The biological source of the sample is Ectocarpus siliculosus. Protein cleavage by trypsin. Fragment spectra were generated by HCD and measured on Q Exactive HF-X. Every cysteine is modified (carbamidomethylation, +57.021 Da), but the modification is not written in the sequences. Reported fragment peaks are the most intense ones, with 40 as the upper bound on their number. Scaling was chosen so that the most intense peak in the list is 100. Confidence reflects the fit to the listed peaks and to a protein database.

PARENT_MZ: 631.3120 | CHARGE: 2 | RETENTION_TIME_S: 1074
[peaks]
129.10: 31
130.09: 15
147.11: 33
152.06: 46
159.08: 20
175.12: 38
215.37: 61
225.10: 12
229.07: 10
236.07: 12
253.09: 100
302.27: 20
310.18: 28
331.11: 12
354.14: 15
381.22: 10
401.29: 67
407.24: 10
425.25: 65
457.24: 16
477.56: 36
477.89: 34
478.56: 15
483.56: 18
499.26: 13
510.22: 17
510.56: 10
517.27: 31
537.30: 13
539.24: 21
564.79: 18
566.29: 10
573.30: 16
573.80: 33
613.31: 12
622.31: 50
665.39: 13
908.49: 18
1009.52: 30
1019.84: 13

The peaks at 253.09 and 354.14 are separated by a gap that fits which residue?
The distance between the peaks is 101.05, which fits the residue mass of threonine (T), 101.05.

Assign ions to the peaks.
147.11	y1
310.18	y2
537.30	y5
665.39	y6
908.49	y8
1009.52	y9
573.80	y10++
253.09	b2
354.14	b3
129.10	y1-H2O
130.09	y1-NH3
564.79	y10-H2O++
225.10	a2
622.31	precursor-H2O++

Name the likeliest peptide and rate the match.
{"DHTNEKGVAYK": 0.99}

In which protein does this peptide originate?
NosD copper-binding protein (Esi_0395_0016, D7G073), residues 163 to 173.

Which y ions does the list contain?
y1, y2, y5, y6, y8, y9 and y10.